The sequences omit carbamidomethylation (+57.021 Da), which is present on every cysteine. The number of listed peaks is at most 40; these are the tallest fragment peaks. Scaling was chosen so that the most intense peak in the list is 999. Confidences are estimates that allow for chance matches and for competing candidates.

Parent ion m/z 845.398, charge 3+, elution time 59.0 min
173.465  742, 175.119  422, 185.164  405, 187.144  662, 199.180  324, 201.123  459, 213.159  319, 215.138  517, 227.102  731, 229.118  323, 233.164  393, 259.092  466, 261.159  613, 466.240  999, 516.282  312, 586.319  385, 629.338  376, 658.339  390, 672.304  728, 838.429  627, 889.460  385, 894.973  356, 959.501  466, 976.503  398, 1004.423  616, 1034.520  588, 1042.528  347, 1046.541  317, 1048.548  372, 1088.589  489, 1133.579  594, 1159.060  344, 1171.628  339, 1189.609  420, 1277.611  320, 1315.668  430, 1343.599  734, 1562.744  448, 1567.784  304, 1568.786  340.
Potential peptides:
1. GCSYDYIEIFDGPHHSSPLIAR: strong, 90%
Mods: only the fixed ones; Chemical formula: C113H164N30O35S; Cleavages seen: 6 of 21; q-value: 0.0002; Observed mass: 2533.172 Da; Stretches of unproven order: G1-C2, S3-D5, E8-D11, G12-A21
Labelled peaks: 838.43 = y15++, 175.12 = y1, 976.50 = y17++, 586.32 = y11++, 894.97 = y16++, 1159.06 = y20++, 1171.63 = y11

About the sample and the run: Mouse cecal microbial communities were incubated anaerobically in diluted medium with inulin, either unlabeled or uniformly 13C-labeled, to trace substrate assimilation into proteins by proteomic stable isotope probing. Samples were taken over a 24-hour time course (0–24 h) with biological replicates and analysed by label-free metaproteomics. The peptides come from proteins digested with trypsin. Instrument: Orbitrap Fusion (fragmentation by HCD).